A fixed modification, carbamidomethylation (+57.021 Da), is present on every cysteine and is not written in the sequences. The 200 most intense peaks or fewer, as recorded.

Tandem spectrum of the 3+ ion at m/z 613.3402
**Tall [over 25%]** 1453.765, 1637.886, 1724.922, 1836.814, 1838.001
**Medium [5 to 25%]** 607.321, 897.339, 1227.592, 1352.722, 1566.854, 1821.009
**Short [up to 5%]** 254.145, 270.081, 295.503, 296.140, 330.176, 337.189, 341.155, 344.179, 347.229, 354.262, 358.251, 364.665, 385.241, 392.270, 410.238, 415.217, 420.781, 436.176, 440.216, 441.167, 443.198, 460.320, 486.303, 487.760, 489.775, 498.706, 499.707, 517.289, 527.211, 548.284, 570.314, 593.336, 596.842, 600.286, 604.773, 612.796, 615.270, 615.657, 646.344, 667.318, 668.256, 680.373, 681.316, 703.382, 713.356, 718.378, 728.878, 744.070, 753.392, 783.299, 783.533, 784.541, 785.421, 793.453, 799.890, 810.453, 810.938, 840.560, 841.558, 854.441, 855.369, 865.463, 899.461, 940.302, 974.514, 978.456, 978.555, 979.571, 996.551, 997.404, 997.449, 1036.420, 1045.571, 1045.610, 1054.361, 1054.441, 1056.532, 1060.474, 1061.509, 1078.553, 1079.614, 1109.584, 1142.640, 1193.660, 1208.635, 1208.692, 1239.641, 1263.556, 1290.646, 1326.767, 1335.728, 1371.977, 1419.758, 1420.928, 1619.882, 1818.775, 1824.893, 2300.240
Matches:
1) ISALTGHLANK[+86.0368]EAEVAK, probability 0.90
Explained intensity: 67% | Bond coverage: 12 of 16 | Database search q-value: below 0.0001 | Protein: Ankycorbin (Rai14, Q9EP71) | Species: Mus musculus | Neutral mass: 1836.999 Da | Order taken from the database: G6-H7, A13-V15, A16-K17
Fragment assignments: 517.289 y5, 646.344 y6, 974.514 y8, 487.760 y8++, 1045.571 y9, 1352.722 y12, 1453.765 y13, 1566.854 y14, 1637.886 y15, 1724.922 y16, 385.241 b4, 680.373 b7, 793.453 b8, 978.555 b10, 489.775 b10++, 596.842 b11++, 810.938 b15++, 718.378 y13-H2O++, 1619.882 y15-H2O, 810.453 y15-H2O++, 854.441 y16-NH3++, 1838.001 parent, 344.179 K[+86.0368]E internal, 415.217 K[+86.0368]EA internal

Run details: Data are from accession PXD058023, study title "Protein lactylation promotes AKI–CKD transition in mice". Sample origin: Mus musculus. Digestion of the proteins employed trypsin. Acquisition was done on timsTOF Pro. Multiply charged fragments may be listed at their singly charged m/z, since the data were charge-deconvoluted.